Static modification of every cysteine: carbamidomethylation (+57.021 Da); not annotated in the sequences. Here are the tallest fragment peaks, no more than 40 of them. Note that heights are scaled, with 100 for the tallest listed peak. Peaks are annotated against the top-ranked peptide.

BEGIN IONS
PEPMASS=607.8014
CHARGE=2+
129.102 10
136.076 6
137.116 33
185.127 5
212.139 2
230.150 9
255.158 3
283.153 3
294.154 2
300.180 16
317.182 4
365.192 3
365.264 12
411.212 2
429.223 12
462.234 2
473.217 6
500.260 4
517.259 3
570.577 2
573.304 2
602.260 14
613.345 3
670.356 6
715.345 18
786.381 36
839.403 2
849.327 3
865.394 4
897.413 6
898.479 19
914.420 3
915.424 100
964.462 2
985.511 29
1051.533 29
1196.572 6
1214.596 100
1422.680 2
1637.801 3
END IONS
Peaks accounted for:
185.127: y1 +R(+10)
473.217: y3 +QC
602.260: y4 +E
715.345: y5 +L
786.381: y6 +A
915.424: y7 +E
1051.533: y8 +K(+8)
300.180: b2 +YK(+8)
429.223: b3 +E
500.260: b4 +A
613.345: b5 +L
897.413: y7-H2O
283.153: b2-NH3
411.212: b3-H2O
1214.596: prec
136.076: imm(Y)
Call: YK(+8)EALEQCR(+10) (confidence 99%)
Mods: a heavy SILAC label on K2 and a heavy SILAC label on R9
Elemental formula: C38[13C]12H81N9[15N]6O17S
Mass error: +0.2 ppm
Explained intensity: 68%
Protein: Antigen peptide transporter 2 (TAP2, Q03519)
Position in protein: 355-363
Measured neutral mass: 1213.588 Da
Order taken from the database: Q7-C8

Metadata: Sample organism: Homo sapiens. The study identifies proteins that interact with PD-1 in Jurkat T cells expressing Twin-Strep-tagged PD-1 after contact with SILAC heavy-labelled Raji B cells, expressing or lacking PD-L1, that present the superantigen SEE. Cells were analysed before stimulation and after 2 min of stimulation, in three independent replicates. Sample conditions: strain: Jurkat T cells with heavy-labelled Raji B cells; material: PD-1-OST affinity-purified complexes from cell lysate; extract: Strep-Tactin affinity purification. Digested with trypsin. These spectra were measured on Orbitrap Fusion Lumos. The software merged each recognised isotope cluster into one peak at charge 1.